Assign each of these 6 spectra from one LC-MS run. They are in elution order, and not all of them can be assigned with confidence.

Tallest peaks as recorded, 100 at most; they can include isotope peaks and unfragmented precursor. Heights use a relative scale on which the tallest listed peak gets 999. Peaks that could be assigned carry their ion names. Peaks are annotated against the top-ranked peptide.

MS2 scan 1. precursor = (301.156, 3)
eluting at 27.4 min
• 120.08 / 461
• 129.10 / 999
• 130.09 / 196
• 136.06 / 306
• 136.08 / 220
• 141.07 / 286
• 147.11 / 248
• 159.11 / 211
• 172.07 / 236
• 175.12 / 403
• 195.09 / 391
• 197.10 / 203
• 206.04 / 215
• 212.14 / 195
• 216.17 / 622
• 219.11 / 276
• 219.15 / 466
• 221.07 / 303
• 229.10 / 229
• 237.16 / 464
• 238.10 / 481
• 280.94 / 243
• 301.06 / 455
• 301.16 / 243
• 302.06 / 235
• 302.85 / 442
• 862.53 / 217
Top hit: unidentified

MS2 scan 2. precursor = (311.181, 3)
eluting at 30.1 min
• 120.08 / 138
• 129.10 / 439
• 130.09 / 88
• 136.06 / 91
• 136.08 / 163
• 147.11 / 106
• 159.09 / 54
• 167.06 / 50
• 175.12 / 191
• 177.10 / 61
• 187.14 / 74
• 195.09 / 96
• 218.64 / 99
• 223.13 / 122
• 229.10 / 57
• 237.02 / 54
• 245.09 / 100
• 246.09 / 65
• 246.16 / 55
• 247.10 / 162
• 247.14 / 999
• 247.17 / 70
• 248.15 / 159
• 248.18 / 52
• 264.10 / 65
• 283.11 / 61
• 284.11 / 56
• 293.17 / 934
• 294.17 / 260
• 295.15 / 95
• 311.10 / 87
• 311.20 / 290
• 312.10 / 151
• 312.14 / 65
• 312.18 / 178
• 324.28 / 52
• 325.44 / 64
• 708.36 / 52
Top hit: unidentified

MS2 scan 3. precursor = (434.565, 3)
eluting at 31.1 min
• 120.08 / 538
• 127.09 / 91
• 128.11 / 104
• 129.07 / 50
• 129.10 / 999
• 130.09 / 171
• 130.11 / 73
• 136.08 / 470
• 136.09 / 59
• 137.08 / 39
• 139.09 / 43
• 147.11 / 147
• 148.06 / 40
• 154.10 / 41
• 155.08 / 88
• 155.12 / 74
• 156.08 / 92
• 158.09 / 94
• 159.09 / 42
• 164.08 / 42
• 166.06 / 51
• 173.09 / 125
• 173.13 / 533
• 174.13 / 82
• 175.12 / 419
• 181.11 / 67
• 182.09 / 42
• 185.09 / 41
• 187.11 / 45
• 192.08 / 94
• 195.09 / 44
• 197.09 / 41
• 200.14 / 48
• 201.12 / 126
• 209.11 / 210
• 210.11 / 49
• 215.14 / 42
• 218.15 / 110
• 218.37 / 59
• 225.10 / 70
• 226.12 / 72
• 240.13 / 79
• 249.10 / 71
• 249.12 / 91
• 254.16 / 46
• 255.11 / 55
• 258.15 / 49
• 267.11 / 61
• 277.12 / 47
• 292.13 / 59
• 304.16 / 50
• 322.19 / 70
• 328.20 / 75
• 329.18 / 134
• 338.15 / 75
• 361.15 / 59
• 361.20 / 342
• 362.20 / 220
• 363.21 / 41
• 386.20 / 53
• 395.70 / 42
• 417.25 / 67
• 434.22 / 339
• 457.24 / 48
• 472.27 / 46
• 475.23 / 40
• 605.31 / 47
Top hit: no peptide assigned

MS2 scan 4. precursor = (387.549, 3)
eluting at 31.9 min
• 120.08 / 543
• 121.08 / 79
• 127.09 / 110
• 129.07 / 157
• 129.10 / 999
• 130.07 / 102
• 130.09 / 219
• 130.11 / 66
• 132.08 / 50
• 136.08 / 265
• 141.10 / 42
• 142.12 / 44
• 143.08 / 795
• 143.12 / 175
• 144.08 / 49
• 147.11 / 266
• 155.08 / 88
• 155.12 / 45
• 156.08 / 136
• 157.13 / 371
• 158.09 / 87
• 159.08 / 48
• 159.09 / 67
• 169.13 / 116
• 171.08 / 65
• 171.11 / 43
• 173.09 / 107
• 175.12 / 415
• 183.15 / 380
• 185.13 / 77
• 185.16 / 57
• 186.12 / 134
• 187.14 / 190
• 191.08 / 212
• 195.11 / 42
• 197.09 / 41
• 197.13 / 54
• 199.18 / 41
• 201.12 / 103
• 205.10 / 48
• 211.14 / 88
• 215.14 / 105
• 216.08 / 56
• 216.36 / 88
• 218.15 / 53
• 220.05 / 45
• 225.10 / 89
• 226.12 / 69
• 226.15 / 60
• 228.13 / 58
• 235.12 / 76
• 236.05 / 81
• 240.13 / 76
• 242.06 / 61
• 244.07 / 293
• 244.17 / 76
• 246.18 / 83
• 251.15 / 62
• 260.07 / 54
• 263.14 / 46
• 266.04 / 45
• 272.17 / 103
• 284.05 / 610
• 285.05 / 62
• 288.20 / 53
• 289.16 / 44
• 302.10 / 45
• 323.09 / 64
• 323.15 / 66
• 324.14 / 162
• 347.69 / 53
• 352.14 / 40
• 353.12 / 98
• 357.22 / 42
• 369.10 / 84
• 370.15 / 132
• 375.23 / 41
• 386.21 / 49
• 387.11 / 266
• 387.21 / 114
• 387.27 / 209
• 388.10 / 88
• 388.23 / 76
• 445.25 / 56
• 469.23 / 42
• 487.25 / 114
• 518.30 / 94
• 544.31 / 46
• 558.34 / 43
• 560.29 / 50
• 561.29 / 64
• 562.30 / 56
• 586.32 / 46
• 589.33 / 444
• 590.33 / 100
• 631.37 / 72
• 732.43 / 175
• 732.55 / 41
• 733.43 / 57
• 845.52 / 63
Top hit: no confident match

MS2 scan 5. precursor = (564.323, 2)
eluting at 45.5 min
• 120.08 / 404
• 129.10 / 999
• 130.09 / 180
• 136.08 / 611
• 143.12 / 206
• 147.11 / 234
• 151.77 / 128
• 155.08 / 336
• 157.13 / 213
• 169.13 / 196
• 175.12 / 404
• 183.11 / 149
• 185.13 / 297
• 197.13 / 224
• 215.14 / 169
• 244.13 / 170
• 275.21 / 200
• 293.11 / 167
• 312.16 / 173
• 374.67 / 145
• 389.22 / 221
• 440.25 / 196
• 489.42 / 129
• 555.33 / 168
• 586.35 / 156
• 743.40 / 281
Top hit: not identified

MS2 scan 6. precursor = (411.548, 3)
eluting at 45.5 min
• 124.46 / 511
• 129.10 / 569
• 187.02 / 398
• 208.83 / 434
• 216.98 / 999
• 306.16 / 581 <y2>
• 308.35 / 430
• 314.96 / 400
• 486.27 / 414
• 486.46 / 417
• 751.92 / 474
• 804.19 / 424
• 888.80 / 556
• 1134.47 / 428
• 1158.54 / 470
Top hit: KNHHPEAIMR, 45%

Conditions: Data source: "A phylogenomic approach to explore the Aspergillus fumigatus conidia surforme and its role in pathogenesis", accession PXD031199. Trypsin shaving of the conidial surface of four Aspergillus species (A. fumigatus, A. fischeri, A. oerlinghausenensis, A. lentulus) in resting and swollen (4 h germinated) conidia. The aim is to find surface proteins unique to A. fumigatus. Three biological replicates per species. Conditions of this sample: material: conidial surface peptides (trypsin shaving); medium: potato dextrose agar. The proteins had been digested by trypsin. Mass spectrometer: Q Exactive HF.